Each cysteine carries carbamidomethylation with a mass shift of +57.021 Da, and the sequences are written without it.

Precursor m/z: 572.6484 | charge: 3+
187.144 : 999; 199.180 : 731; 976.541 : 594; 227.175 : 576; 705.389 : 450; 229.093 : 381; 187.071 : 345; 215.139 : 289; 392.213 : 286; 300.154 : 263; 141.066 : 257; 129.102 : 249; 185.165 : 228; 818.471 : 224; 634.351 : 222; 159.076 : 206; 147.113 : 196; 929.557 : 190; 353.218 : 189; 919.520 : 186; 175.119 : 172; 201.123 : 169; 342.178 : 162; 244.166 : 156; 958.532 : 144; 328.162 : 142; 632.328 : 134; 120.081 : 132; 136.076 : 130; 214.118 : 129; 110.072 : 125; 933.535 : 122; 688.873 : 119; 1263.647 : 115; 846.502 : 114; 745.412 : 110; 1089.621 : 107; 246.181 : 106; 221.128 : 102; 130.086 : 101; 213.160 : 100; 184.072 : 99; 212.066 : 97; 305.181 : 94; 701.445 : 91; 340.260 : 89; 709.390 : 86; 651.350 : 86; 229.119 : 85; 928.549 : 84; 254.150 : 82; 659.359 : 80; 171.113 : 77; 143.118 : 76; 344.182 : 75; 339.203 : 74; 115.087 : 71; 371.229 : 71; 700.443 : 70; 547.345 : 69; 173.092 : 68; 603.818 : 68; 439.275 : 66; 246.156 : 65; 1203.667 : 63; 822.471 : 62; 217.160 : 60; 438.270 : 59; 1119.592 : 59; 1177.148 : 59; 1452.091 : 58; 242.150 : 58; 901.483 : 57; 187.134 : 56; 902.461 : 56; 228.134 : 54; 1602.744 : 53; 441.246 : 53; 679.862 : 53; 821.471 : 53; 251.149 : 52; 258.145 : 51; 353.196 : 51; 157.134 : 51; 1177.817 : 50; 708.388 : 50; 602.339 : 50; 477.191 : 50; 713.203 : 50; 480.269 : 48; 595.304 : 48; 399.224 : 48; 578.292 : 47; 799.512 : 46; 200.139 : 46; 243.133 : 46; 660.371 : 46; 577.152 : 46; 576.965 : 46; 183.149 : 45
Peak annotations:
129.10 → y1-H2O
130.09 → y1-NH3
147.11 → y1
159.08 → a2
187.07 → b2
300.15 → b3
305.18 → y3
328.16 → internal-VNN
342.18 → internal-NNL
353.20 → y6++
371.23 → a4
392.21 → y4
399.22 → b4
441.25 → internal-LVNN
602.34 → y11++
634.35 → y5
659.36 → y12++
705.39 → y6
818.47 → y7
919.52 → y8
958.53 → y9-H2O
976.54 → y9
1089.62 → y10
1203.67 → y11
Peptide matches:
* ADLVNNLGTIAK[GG]SGTK (prob. 99%)
Chemical formula: C72H126N22O26; Precursor error: +1.2 ppm; Bonds covered: 13 of 15; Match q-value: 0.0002; Source protein: Heat shock protein 90 (A0A0F7SUB3); Location: 88-103; Species: Phaffia rhodozyma; Precursor neutral mass: 1714.923 Da

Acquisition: Source organism: Phaffia rhodozyma. The sample: strain: CBS 6938; material: cells; time: 12 h culture; extract: K-ε-GG ubiquitin remnant peptide enrichment. Enzyme: trypsin. The mass spectrometer used was Q Exactive HF-X, with HCD as the fragmentation method.